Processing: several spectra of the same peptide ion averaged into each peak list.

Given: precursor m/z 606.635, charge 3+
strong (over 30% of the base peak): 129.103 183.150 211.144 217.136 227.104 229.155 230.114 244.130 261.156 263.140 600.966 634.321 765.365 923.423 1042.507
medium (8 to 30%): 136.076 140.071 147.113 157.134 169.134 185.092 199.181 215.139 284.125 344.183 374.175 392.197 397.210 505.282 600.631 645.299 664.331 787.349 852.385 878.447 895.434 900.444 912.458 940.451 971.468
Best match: QTFNTAIAAIMELMNK with a sodium ion in place of a proton (+21.982 Da) (unlocalised) [firm]
Taxon: Escherichia coli
Labelled peaks: 129.103: y1-H2O; 147.113: y1; 230.114: b2; 244.130: y2-NH3; 261.156: y2; 392.197: y3; 505.282: y4; 600.631: precursor-H2O+++; 600.966: precursor-NH3+++; 645.299: b6-H2O; 787.349: y6; 971.468: y8; 1042.507: y9

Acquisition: Derived from Escherichia coli. The peptide ions were fragmented by HCD.